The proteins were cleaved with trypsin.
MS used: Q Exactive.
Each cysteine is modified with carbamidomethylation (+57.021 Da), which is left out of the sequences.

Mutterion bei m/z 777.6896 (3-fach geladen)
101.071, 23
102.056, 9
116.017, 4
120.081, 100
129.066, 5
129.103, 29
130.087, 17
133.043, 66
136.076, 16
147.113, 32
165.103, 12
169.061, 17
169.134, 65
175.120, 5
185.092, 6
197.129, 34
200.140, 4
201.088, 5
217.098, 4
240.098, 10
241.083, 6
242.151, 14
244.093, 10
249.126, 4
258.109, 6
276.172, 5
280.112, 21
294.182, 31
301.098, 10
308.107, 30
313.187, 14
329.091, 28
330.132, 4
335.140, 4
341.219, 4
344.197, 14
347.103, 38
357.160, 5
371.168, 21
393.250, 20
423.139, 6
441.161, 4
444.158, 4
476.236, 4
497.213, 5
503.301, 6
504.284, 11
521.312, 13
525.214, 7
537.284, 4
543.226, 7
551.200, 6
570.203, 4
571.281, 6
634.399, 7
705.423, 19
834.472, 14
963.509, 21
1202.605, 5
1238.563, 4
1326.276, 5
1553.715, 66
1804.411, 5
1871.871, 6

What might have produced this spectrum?
* EGCPVFCFDQQEEALQVFK 0.99

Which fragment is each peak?
m/z 101.071: Imm-Q
m/z 102.056: a1
m/z 120.081: Imm-F
m/z 129.103: y1-H2O
m/z 130.087: y1-NH3
m/z 133.043: Imm-C(cam)
m/z 147.113: y1
m/z 169.061: b2-H2O
m/z 197.129: y3^2
m/z 201.088: internal EA
m/z 240.098: internal QE-H2O
m/z 242.151: internal LQ
m/z 244.093: internal DQ
m/z 258.109: internal QE
m/z 276.172: y2-H2O
m/z 280.112: internal FC-CO
m/z 294.182: y2
m/z 308.107: internal FC
m/z 313.187: internal ALQ
m/z 329.091: b3-H2O
m/z 330.132: internal EEA
m/z 341.219: internal LQV
m/z 344.197: internal PVF
m/z 347.103: b3
m/z 357.160: internal CPV
m/z 393.250: y3
m/z 444.158: b4
m/z 503.301: y4-H2O
m/z 504.284: y4-NH3
m/z 521.312: y4
m/z 525.214: b5-H2O
m/z 537.284: y9-H2O^2
m/z 543.226: b5
m/z 570.203: internal FCFD
m/z 634.399: y5
m/z 705.423: y6
m/z 834.472: y7
m/z 963.509: y8
m/z 1202.605: y10-NH3

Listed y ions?
y1, y2, y3, y4, y5, y6, y7 and y8.

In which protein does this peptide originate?
Dihydrofolate synthase/folylpolyglutamate synthase (FUT82_04600, A0AAE6ISB3, Treponema phagedenis), residues 198 to 216; the same sequence is also encoded elsewhere (other genes: 1).